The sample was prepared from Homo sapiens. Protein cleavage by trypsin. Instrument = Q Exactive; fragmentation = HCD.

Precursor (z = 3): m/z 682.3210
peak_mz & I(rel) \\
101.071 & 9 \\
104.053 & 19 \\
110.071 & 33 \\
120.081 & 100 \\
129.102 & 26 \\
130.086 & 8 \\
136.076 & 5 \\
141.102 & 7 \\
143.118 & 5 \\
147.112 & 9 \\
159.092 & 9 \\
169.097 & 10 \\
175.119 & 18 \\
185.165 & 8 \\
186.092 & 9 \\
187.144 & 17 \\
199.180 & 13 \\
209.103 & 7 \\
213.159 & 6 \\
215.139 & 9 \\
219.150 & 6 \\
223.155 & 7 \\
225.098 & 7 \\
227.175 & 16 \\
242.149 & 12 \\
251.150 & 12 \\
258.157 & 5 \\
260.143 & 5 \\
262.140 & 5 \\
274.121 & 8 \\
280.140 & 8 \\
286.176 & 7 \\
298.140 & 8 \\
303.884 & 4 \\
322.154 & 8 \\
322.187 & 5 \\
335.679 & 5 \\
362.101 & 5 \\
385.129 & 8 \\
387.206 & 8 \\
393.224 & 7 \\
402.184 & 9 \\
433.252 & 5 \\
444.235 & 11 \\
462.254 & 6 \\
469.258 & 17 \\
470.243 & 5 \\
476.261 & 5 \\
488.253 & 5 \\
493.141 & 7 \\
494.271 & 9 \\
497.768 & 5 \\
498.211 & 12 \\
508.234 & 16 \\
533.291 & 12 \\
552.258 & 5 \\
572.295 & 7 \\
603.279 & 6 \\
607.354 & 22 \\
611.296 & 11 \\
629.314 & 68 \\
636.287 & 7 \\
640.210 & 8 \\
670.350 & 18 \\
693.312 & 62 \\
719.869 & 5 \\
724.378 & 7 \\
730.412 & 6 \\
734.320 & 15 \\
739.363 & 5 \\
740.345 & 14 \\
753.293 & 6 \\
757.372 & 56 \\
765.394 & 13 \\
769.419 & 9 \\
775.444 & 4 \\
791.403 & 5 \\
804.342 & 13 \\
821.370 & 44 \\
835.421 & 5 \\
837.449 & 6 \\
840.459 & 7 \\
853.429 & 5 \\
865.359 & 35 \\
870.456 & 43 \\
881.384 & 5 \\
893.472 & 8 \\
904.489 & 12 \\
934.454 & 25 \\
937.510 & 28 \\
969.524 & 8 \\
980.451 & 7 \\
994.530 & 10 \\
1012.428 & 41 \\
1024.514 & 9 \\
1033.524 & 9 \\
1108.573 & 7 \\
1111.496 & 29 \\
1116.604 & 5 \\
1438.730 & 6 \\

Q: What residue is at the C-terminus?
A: It is arginine (R).

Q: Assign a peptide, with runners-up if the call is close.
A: MKIDDMMFVLQGQWM[Oxidation]R (99%)

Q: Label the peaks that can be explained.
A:
  175.119 y1
  322.154 y2
  508.234 y3
  636.287 y4
  693.312 y5
  821.370 y6
  934.454 y7
  1033.524 y8
  260.143 b2
  488.253 b4
  603.279 b5
  734.320 b6
  865.359 b7
  1012.428 b8
  1111.496 b9
  258.157 y2-CH4SO
  444.235 y3-CH4SO
  572.295 y4-CH4SO
  629.314 y5-CH4SO
  757.372 y6-CH4SO
  804.342 y6-NH3
  870.456 y7-CH4SO
  969.524 y8-CH4SO
  470.243 b4-H2O
  362.101 int DDM
  493.141 int DDMM
  101.071 Imm-Q
  104.053 Imm-M
  120.081 Imm-F
  159.092 Imm-W

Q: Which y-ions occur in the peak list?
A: y1, y2, y3, y4, y5, y6, y7 and y8.

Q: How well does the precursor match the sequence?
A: We calculate m/z 682.3207, so the error is +0.4 ppm.

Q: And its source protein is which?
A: Cytochrome b-c1 complex subunit 1, mitochondrial (UQCRC1, P31930), residues 363 to 378.